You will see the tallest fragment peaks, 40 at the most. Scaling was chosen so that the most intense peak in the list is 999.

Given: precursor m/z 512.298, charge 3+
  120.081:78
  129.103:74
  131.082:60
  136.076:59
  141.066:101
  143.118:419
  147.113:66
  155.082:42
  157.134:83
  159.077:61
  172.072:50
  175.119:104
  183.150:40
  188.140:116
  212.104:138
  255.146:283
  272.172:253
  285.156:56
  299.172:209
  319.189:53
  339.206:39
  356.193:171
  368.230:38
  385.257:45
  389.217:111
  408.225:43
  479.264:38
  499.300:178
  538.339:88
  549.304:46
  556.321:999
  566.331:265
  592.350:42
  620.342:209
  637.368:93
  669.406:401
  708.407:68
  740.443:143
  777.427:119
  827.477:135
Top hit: (cam)-LQGPLAASAIGNIPR
Probability correct: 0.70
Measured neutral mass: 1533.872 Da
Matched peaks: 131.082 is internal-AS-CO; 141.066 is internal-AS-H2O; 143.118 is a_1; 155.082 is internal-GP; 159.077 is internal-AS; 172.072 is internal-GN; 175.119 is y_1; 255.146 is y_2-NH3; 272.172 is y_2; 285.156 is internal-IGN; 299.172 is b_2; 339.206 is internal-GPLA; 356.193 is b_3; 368.230 is y_3-NH3; 385.257 is y_3; 499.300 is y_4; 538.339 is a_5; 549.304 is b_5-NH3; 556.321 is y_5; 566.331 is b_5; 620.342 is b_6-NH3; 637.368 is b_6; 669.406 is y_6; 708.407 is b_7; 740.443 is y_7; 777.427 is b_8-H2O; 827.477 is y_8

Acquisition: Six edible insect species were profiled by nanoflow LC-MS/MS to build homology-based protein databases and detect allergens. The design compares species rather than treatments. Conditions of this sample: material: dried whole insect powder. Proteins were proteolysed with trypsin. Data acquired on Q Exactive HF.